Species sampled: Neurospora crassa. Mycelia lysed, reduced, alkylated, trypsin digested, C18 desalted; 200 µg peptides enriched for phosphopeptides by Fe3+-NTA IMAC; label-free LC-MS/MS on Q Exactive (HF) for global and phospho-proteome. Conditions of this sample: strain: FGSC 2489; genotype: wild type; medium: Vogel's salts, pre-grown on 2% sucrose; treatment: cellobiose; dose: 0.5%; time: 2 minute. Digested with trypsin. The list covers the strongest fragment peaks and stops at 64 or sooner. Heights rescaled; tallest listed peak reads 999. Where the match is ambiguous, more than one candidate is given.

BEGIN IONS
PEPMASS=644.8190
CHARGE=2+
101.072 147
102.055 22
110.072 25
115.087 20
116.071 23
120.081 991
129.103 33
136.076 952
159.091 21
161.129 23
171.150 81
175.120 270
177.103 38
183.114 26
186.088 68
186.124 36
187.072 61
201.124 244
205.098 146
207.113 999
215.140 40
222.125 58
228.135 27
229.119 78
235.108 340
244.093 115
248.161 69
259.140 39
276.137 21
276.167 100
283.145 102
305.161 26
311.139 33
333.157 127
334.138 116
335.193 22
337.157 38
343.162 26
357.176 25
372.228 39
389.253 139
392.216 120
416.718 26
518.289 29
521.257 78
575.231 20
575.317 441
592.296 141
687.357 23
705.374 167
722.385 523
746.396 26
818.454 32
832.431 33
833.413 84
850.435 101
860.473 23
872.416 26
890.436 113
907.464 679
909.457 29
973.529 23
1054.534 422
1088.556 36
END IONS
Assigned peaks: y1 +R = 175.120; y2 +T = 276.167; y3 +I = 389.253; y4 +E = 518.289; y5 +G = 575.317; y6 +F = 722.385; y7 +Q = 850.435; y8 +G = 907.464; y9 +F = 1054.534; b2 +AY = 235.108; y2-NH3 = 259.140; y3-NH3 = 372.228; y7-H2O = 832.431; y7-NH3 = 833.413; y7-H2O++ = 416.718; y8-NH3 = 890.436; a2 = 207.113; internal FG-CO = 177.103; internal GQ = 186.088; internal GE = 187.072; internal FG = 205.098; internal IT = 215.140; internal QF = 276.137; internal YF-CO = 283.145; internal YF = 311.139; internal FGQ = 333.157; internal FGE = 334.138; imm. Q = 101.072; imm. E = 102.055; imm. F = 120.081; imm. Y = 136.076
Best match: AYFGQFGEITR - 99%
Modified residues: none; Formula: C60H85N15O17; Mass error: -1.0 ppm; Share of listed intensity explained: 80%; Cleavages seen: 9 of 10; From protein: RRM domain-containing protein (NCU08518, Q7SBX5); Location: 210-220; Species: Neurospora crassa; Neutral mass: 1287.623 Da; Order taken from the database: A1-Y2